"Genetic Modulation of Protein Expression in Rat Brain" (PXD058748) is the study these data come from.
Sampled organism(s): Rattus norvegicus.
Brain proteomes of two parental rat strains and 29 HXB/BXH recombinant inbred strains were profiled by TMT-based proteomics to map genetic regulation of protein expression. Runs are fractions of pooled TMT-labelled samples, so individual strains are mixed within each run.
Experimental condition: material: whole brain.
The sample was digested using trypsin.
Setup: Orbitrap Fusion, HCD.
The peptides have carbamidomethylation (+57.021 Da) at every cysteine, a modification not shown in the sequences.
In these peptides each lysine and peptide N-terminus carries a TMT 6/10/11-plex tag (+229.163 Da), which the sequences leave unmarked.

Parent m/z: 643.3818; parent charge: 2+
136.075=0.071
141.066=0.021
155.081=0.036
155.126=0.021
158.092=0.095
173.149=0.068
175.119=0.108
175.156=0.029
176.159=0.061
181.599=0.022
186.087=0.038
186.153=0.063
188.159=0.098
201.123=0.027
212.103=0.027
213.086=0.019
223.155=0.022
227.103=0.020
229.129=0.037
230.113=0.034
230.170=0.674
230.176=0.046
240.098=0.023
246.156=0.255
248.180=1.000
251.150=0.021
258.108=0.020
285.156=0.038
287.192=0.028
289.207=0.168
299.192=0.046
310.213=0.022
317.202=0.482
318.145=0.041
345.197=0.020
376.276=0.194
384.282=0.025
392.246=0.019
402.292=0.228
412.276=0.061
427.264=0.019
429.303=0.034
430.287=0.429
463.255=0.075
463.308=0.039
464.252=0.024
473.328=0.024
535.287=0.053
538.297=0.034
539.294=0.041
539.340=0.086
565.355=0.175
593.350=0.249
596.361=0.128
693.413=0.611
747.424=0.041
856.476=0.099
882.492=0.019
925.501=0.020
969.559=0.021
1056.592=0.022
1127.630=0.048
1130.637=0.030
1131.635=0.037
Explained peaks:
| m/z | ion |
|---|---|
| 136.075 | immonium Y |
| 155.081 | int PG |
| 230.170 | intact tag |
| 289.207 | a1 |
| 317.202 | b1 |
| 318.145 | int YPG |
| 376.276 | y1 |
| 402.292 | a2 |
| 412.276 | b2-H2O |
| 430.287 | b2 |
| 539.340 | y2 |
| 565.355 | a3 |
| 593.350 | b3 |
| 596.361 | y3 |
| 693.413 | y4 |
| 747.424 | b5 |
| 856.476 | y5 |
| 969.559 | y6 |
Sequence: SLYPGYK (high, 99%)
Mods: only the fixed ones | Elemental formula: C56[13C]8H98N10[15N]2O15 | Precursor error: +0.5 ppm | Source protein: Guanine deaminase (Gda, Q9WTT6) | Stretches of unproven order: none